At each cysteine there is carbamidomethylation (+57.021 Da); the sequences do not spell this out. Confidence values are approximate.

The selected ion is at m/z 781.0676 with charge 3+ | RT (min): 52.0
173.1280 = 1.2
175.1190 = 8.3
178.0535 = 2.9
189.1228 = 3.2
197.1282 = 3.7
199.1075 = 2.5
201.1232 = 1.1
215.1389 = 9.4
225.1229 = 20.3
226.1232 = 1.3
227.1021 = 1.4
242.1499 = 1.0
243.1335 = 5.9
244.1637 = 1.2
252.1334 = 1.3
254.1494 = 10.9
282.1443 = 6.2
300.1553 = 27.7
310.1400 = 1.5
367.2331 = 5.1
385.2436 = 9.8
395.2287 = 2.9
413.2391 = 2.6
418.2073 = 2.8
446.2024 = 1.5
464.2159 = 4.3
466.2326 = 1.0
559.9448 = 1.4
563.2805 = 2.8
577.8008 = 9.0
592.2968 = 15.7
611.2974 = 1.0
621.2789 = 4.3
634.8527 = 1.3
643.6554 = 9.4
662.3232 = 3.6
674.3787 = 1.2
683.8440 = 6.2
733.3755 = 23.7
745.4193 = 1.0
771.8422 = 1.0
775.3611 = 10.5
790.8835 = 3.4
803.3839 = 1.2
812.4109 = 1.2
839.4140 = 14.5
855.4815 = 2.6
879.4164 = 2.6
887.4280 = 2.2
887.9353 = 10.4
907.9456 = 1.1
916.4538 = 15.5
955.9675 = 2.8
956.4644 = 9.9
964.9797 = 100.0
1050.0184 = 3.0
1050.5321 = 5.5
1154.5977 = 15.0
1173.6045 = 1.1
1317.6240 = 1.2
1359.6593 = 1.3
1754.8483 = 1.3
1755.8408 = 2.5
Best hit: Q[+0.9840]LGLPGPPDVPDHAAYHPFRR
Est. probability: 0.99
Modifications: deamidation on Q1
Molecular formula: C107H157N31O29
Error: +2.0 ppm
Explained intensity: 74%
Bond coverage: 11 of 20
Protein match: Inter-alpha-trypsin inhibitor heavy chain H4 (ITIH4, Q14624)
Residues: 669-689
Protein's organism: Homo sapiens
Observed mass: 2340.181 Da
Order taken from the database: Q1-L2, P11-D12, H13-R20
Annotated peaks:
y17++	964.9797
b3	300.1553
y12++	733.3755
b2-H2O	225.1229
y16++	916.4538
y9	1154.5977
y14++	839.4140
y15++	887.9353
y17-NH3++	956.4644
a4	385.2436
a2	215.1389
y9++	577.8008
y1	175.1190
y11++	683.8440
b3-H2O	282.1443
b2	243.1335
int(PGPPD)	464.2159
int(VP)	197.1282
y13++	790.8835
b4-H2O	395.2287
y17-H2O++	955.9675
int(PGPPDV)	563.2805
b4	413.2391
int(PPD)	310.1400
int(PGP)	252.1334
y16-NH3++	907.9456

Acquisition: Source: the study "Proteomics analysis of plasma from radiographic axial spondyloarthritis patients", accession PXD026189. The analysed material came from Homo sapiens. Experimental condition: material: depleted plasma; treatment: adalimumab; clinical group: axial spondyloarthritis, non-responder. The protein sample was treated with trypsin for digestion. Instrument | Q Exactive HF.